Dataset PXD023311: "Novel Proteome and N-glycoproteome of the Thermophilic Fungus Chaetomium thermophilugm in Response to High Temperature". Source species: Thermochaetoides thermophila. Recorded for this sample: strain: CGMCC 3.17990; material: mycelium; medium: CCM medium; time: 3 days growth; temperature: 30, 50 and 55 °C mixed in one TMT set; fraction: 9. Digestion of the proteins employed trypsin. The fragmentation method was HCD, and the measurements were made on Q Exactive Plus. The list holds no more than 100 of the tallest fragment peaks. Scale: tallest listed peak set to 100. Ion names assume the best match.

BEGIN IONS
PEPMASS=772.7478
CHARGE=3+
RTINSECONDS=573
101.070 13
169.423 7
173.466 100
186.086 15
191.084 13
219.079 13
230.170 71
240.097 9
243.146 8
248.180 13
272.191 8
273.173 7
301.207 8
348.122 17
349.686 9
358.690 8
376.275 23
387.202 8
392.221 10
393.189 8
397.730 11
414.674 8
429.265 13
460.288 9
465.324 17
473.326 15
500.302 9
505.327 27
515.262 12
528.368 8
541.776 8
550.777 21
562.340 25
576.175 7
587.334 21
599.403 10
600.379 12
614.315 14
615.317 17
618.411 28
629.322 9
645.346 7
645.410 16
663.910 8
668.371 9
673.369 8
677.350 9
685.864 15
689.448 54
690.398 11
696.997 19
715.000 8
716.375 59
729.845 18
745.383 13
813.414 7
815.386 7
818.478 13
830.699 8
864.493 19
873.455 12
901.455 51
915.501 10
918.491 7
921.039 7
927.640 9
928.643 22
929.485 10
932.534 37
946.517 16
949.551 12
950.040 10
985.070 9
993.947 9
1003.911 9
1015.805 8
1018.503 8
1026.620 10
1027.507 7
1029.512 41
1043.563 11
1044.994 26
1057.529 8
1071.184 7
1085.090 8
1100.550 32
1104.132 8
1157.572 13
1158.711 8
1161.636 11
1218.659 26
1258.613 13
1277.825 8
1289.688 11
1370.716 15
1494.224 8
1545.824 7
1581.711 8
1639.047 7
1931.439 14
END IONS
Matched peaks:
101.07  imm Q
191.08  a2
219.08  b2
230.17  whole tag
348.12  b3
376.28  y1
505.33  y2
562.34  y3
673.37  y4-NH3
677.35  b11-NH3^2
685.86  b11^2
690.40  y4
864.49  y11^2
921.04  y12^2
929.49  b7-NH3
946.52  b7
949.55  y13^2
985.07  y14^2
1043.56  b8
1057.53  y7-NH3
1085.09  y16^2
1370.72  b11
Assignment: M(+15.99)AEAGIK(+229.16)PQAQQQQGEK(+229.16) (almost certain, 99%)
Modifications: oxidation on M1, a TMT 6/10/11-plex tag on K7 and a TMT 6/10/11-plex tag on K17; Molecular formula: C92[13C]8H168N26[15N]2O32S; Theoretical neutral mass: 2315.2309 Da; Explained intensity: 23%; Protein match: Zinc finger domain-containing protein (CTHT_0018200, G0S2R6); Location: 284-300; Neutral mass: 2315.222 Da; Order taken from the database: Q9-Q11